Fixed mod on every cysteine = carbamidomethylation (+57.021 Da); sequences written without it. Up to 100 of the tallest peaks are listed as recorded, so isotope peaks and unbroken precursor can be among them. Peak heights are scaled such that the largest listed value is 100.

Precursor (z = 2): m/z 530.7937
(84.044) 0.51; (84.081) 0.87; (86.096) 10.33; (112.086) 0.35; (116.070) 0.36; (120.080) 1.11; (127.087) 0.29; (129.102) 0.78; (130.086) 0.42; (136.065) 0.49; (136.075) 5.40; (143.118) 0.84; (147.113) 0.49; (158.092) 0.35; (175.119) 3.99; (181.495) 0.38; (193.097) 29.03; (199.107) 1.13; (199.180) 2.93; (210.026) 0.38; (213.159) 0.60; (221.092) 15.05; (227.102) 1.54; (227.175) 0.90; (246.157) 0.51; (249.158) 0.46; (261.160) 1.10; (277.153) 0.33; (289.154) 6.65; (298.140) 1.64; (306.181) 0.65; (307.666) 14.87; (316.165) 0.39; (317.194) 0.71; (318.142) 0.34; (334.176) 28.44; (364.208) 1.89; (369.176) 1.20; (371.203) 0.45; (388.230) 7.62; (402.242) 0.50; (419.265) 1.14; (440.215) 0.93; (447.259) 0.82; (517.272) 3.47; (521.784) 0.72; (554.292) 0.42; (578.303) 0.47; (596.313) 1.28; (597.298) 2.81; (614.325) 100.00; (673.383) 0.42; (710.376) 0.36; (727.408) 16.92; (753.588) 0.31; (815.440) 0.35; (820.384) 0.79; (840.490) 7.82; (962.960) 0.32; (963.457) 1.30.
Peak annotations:
m/z 175.119: y1 +R
m/z 246.157: y2 +A
m/z 317.194: y3 +A
m/z 388.230: y4 +A
m/z 517.272: y5 +E
m/z 614.325: y6 +P
m/z 307.666: y6^2
m/z 727.408: y7 +L
m/z 364.208: y7^2
m/z 840.490: y8 +L
m/z 221.092: b2 +GY
m/z 334.176: b3 +L
m/z 447.259: b4 +L
m/z 158.092: y1-NH3
m/z 371.203: y4-NH3
m/z 596.313: y6-H2O
m/z 597.298: y6-NH3
m/z 710.376: y7-NH3
m/z 316.165: b3-H2O
m/z 193.097: a2
m/z 306.181: a3
m/z 419.265: a4
m/z 521.784: precursor-H2O^2
m/z 199.107: int. PE-CO
m/z 199.180: int. LL-CO
m/z 227.102: int. PE
m/z 227.175: int. LL
m/z 249.158: int. YL-CO
m/z 277.153: int. YL
m/z 298.140: int. PEA
m/z 369.176: int. PEAA
m/z 440.215: int. PEAAA
m/z 84.044: imm(E-H2O)
m/z 86.096: imm(L/I)
m/z 112.086: imm(R-NH3)
m/z 136.075: imm(Y)
Putative peptide: GYLLPEAAAR (confidence 0.99)
PTMs: none; Molecular formula: C48H77N13O14; Calculated monoisotopic mass: 1059.5713 Da; Intensity explained: 93%; Bond coverage: 8 of 9; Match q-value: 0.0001; Species: Pisum sativum; Precursor neutral mass: 1059.573 Da; Order not shown by the fragments: G1-Y2

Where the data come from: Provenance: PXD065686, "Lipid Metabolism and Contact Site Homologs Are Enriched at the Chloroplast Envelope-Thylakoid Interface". Derived from Lathyrus oleraceus. Sample details: material: chloroplast membrane fraction; extract: sucrose gradient membrane fraction, in-gel tryptic digest. The digest was prepared with trypsin. Recorded on Orbitrap Eclipse.